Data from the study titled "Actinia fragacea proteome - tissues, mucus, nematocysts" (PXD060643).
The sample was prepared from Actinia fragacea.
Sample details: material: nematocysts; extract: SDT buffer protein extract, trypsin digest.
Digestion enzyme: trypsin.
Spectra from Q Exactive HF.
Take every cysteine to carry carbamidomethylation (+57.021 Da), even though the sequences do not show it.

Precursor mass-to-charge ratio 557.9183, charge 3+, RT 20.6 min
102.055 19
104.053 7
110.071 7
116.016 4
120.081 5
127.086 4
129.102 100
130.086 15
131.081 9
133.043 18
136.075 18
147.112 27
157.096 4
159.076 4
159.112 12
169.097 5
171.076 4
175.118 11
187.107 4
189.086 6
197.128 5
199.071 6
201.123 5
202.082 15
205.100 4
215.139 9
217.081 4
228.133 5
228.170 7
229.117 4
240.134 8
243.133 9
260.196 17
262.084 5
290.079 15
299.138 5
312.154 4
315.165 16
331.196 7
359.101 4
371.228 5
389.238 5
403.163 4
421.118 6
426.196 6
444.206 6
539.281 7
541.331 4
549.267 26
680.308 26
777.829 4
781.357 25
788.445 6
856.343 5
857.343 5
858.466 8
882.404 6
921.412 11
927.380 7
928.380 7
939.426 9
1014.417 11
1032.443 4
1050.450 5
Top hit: VKDTCEGTTMCEIK
Match confidence: 0.99
PTMs: only the fixed ones | Chemical formula: C66H114N18O26S3 | Protein match: Complement C1q subcomponent subunit B-like isoform X1 (LOC116299674, A0A6P8IDG2) | Location: 204-217 | Precursor neutral mass: 1670.733 Da | Order not fixed by the main ion series: V1-K2, D3-E6
Matched peaks:
m/z 147.11: y1 +K
m/z 260.20: y2 +I
m/z 389.24: y3 +E
m/z 549.27: y4 +C
m/z 680.31: y5 +M
m/z 781.36: y6 +T
m/z 882.40: y7 +T
m/z 939.43: y8 +G
m/z 228.17: b2 +VK
m/z 129.10: y1-H2O
m/z 130.09: y1-NH3
m/z 371.23: y3-H2O
m/z 921.41: y8-H2O
m/z 1050.45: y9-H2O
m/z 777.83: y13-H2O++
m/z 403.16: int(CEI)
m/z 421.12: int(MCE)
m/z 102.06: Imm-E
m/z 104.05: Imm-M
m/z 133.04: Imm-C(cam)